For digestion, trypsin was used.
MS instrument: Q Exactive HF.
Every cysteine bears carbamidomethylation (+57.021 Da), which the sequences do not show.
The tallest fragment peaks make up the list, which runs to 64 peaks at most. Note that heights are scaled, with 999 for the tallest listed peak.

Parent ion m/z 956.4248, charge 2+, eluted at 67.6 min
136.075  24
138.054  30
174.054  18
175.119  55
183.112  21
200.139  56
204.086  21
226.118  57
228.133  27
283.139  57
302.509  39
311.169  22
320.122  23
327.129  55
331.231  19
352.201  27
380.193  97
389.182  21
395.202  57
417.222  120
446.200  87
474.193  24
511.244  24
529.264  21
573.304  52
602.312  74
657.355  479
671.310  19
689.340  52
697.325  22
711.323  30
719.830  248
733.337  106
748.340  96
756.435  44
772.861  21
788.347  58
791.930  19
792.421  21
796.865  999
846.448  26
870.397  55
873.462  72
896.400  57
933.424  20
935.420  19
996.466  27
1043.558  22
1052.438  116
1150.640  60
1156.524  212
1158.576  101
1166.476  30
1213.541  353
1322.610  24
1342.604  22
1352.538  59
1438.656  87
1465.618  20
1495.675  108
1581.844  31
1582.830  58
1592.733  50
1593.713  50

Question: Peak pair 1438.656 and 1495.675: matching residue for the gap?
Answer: A gap of 57.019 fits glycine (G), residue mass 57.021.

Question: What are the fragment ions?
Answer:
- 175.119: y1 +R
- 417.222: y4 +GAN
- 573.304: y6 +GV
- 733.337: y7 +C
- 896.400: y8 +Y
- 1156.524: y10 +PY
- 1213.541: y11 +G
- 671.310: y12^2+ +Q
- 1438.656: y13 +P
- 719.830: y13^2+
- 1495.675: y14 +G
- 748.340: y14^2+
- 1592.733: y15 +P
- 796.865: y15^2+
- 870.397: y16^2+ +F
- 320.122: b3 +N(+0.98)GF
- 474.193: b5 +PG
- 711.323: y13-NH3^2+
- 788.347: y15-NH3^2+
- 446.200: a5
- 226.118: int. PQ
- 228.133: int. VGA
- 283.139: int. GPQ
- 380.193: int. PGPQ
- 136.075: imm Y

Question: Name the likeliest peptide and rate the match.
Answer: N(+0.98)GFPGPQGPYYCGVGANR
Estimated probability: 0.98

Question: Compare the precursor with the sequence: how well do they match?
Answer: Theory gives m/z 956.4258; the error is then -1.0 ppm.

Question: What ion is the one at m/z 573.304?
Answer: The annotation at m/z 573.304 is y6, which stands for the last 6 residues (GVGANR), charge 1+.

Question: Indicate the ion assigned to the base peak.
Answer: The signal at m/z 796.865 is annotated y15^2+: the last 15 residues (PGPQGPYYCGVGANR), charge 2+.